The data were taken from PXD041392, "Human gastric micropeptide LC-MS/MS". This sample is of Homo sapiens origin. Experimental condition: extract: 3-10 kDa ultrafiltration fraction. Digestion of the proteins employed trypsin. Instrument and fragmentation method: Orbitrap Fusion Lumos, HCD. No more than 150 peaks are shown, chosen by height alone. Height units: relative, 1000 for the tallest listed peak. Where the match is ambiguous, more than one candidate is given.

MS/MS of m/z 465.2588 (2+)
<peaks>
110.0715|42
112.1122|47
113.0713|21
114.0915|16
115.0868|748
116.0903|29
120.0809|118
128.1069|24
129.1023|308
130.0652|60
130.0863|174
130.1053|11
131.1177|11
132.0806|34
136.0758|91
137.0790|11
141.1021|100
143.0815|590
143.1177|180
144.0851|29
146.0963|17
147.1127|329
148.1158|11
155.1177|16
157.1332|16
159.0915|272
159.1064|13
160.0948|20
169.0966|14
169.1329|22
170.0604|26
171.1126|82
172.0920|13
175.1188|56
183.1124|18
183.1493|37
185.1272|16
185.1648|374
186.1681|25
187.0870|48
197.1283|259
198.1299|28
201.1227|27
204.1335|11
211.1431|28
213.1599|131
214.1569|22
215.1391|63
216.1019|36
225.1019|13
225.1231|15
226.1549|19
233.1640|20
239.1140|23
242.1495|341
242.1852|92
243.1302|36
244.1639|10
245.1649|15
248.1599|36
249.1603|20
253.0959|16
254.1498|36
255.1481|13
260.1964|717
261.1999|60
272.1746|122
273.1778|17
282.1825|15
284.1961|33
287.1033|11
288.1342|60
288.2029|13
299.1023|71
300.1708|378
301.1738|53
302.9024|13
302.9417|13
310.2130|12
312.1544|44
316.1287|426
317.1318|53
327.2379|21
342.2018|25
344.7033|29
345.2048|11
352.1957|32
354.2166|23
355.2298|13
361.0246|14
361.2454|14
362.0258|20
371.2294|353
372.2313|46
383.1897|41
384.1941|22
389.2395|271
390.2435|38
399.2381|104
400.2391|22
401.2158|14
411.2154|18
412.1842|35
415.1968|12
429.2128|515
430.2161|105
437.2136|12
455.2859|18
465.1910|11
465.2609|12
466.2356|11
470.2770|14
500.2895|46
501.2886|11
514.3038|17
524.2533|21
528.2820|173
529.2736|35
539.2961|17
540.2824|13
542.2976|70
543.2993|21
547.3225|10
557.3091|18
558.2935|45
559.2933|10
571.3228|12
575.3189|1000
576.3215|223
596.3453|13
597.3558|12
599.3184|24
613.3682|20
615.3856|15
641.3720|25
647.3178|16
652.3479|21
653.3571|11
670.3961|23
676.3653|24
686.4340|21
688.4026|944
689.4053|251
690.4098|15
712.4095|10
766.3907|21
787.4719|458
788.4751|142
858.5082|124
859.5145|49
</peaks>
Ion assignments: {"147.1127": "y1 +K", "248.1599": "y2 +T", "361.2454": "y3 +L", "547.3225": "y4 +W", "676.3653": "y5 +E", "254.1498": "b2 +(+26)-IN", "383.1897": "b3 +E", "129.1023": "y1-H2O", "130.0863": "y1-NH3", "112.1122": "a1", "226.1549": "a2", "465.2609": "precursor²⁺", "159.0915": "immonium W", "130.1053": "y1-H2O 13C", "148.1158": "y1 13C", "160.0948": "immonium W 13C", "384.1941": "b3 13C"}
Assignment: (+26)-INEWLTK, probability 40%
Precursor neutral mass: 928.503 Da